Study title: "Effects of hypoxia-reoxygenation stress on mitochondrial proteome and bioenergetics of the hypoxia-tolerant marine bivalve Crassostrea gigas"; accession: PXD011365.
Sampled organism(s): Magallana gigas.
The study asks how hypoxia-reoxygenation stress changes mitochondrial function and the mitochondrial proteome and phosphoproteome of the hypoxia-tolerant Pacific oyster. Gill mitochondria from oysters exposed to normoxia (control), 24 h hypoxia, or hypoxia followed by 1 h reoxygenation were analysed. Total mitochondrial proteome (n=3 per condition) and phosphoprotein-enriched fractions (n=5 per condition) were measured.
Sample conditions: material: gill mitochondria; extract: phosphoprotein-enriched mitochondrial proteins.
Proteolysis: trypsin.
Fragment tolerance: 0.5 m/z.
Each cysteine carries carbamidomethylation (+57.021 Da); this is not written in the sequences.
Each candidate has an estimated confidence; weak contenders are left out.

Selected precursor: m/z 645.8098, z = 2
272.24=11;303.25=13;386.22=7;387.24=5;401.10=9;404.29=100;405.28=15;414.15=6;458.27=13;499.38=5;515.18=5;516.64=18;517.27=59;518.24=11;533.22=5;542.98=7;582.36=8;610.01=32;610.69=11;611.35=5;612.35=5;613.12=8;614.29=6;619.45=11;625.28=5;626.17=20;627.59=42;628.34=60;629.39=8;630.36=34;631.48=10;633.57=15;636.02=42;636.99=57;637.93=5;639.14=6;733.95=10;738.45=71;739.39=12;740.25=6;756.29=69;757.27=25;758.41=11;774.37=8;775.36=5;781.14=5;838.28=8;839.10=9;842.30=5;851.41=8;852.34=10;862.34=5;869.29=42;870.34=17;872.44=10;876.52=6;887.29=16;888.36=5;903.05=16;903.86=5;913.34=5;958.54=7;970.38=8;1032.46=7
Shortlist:
* EECNQLLTQR, 99%
Modified residues: only the fixed ones | Formula: C51H87N17O20S | Error: +1.3 ppm | Matched intensity: 48% | Protein's organism: Magallana gigas | Precursor neutral mass: 1289.605 Da | Residues whose order the peaks leave open: Q9-R10
Peaks accounted for:
272.24=11 ?;303.25=13 y_2;386.22=7 y_3-H2O;387.24=5 ?;401.10=9 b_3-H2O;404.29=100 y_3;405.28=15 y_3 isotope;414.15=6 ?;458.27=13 ?;499.38=5 ?;515.18=5 b_4-H2O;516.64=18 y_8++;517.27=59 y_4;518.24=11 y_4 isotope;533.22=5 b_4;542.98=7 ?;582.36=8 ?;610.01=32 ?;610.69=11 ?;611.35=5 ?;612.35=5 y_5-H2O;613.12=8 ?;614.29=6 ?;619.45=11 ?;625.28=5 ?;626.17=20 ?;627.59=42 ?;628.34=60 ?;629.39=8 ?;630.36=34 y_5;631.48=10 y_5 isotope;633.57=15 ?;636.02=42 ?;636.99=57 prec-H2O++;637.93=5 ?;639.14=6 ?;733.95=10 ?;738.45=71 ?;739.39=12 ?;740.25=6 ?;756.29=69 b_6-H2O;757.27=25 ?;758.41=11 y_6;774.37=8 b_6;775.36=5 ?;781.14=5 ?;838.28=8 ?;839.10=9 ?;842.30=5 ?;851.41=8 ?;852.34=10 ?;862.34=5 ?;869.29=42 b_7-H2O;870.34=17 ?;872.44=10 y_7;876.52=6 ?;887.29=16 b_7;888.36=5 b_7 isotope;903.05=16 ?;903.86=5 ?;913.34=5 ?;958.54=7 ?;970.38=8 b_8-H2O;1032.46=7 y_8